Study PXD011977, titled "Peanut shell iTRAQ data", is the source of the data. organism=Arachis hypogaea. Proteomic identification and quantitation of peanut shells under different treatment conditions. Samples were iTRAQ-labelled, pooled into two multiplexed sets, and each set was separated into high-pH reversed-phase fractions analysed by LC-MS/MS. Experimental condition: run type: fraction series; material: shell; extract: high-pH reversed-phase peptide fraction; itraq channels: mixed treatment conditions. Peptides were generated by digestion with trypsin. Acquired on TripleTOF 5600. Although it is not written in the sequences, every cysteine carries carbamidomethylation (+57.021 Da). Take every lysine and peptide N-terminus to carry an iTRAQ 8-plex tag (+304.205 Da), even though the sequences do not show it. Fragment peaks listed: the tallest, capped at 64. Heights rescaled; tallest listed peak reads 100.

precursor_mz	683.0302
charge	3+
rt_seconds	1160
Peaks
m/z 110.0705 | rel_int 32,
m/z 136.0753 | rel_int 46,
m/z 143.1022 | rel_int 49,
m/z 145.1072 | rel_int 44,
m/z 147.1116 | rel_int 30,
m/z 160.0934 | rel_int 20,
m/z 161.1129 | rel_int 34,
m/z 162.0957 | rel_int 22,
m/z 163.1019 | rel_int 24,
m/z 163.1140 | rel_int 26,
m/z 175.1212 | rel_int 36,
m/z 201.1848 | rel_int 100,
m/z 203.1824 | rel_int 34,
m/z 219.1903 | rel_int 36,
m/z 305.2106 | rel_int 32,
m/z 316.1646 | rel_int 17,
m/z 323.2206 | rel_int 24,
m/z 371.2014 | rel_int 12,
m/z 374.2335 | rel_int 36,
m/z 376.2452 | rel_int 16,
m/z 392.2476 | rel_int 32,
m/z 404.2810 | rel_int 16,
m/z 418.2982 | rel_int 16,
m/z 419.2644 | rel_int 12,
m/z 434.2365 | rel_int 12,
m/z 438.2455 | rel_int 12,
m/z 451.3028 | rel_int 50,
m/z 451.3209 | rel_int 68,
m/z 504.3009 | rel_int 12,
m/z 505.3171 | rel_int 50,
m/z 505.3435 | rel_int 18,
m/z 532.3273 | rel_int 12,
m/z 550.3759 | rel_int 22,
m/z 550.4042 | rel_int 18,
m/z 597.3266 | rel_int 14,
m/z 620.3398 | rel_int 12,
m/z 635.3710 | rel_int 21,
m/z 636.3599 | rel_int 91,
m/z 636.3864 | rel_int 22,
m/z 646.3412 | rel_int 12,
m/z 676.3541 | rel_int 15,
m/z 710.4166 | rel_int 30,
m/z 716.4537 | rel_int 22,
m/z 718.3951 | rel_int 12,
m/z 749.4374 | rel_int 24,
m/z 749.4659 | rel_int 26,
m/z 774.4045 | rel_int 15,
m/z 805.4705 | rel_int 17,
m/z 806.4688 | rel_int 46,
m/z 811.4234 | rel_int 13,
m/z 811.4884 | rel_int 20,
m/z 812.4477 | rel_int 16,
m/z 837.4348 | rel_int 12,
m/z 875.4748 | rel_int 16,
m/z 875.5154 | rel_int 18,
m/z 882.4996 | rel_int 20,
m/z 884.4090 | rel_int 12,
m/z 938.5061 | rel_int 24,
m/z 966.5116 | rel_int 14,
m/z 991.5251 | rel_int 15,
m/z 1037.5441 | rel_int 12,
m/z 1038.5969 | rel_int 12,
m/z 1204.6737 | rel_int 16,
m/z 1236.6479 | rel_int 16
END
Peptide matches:
- SIMLGCAQATCVK | almost certain, 99%
Mods: only the fixed ones
Elemental formula: C72[13C]14H151N23[15N]2O25S3
Cleavages seen: 11 of 12
Precursor neutral mass: 2046.069 Da
Order not shown by the fragments: I2-M3
Assigned peaks:
tag ion: 305.2106
b1+: 392.2476
y1+: 451.3209
y2+: 550.3759
b3+: 636.3599
y3+: 710.4166
b4+: 749.4659
b5+: 806.4688
y5+: 882.4996
a6+: 938.5061
b6+: 966.5116
b7+: 1037.5441
b9+: 1236.6479